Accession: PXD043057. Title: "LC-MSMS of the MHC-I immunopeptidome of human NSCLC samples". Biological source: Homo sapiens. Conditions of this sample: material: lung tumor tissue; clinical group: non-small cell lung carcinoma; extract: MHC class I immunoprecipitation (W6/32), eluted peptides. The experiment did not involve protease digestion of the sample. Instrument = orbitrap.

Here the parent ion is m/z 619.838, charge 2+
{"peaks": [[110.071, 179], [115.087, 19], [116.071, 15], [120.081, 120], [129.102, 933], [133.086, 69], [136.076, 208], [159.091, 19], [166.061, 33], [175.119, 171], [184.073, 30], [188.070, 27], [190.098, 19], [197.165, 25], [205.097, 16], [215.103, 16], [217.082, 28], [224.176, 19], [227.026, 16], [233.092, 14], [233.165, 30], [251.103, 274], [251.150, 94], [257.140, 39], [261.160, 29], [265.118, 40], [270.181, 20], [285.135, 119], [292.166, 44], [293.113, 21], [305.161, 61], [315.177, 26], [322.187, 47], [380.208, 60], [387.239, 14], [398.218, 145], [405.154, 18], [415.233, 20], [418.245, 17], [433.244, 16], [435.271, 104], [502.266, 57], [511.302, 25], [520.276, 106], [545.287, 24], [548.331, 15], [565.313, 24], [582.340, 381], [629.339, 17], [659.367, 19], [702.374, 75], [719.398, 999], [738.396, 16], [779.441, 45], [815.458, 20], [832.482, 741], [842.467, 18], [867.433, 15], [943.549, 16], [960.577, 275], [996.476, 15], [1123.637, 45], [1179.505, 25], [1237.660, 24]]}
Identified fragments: 175.119 -> y1 | 322.187 -> y2 | 435.271 -> y3 | 582.340 -> y4 | 719.398 -> y5 | 832.482 -> y6 | 960.577 -> y7 | 1123.637 -> y8 | 520.276 -> b4 | 305.161 -> y2-17 | 418.245 -> y3-17 | 565.313 -> y4-17 | 702.374 -> y5-17 | 815.458 -> y6-17 | 943.549 -> y7-17 | 502.266 -> b4-18 | 251.103 -> a2 | 233.165 -> internal-FI-28 | 251.150 -> internal-LH | 257.140 -> internal-HF-28 | 261.160 -> internal-FI | 285.135 -> internal-HF | 292.166 -> internal-YK | 398.218 -> internal-LHF | 511.302 -> internal-LHFI | 545.287 -> internal-HFIF | 110.071 -> Imm-H | 120.081 -> Imm-F | 136.076 -> Imm-Y
Assignment: DYKLHFIFR
Assignment confidence: 99%
Lower-ranked matches: none
Intensity explained: 72% | Backbone bonds with an ion: 8 of 8 | Observed mass: 1237.661 Da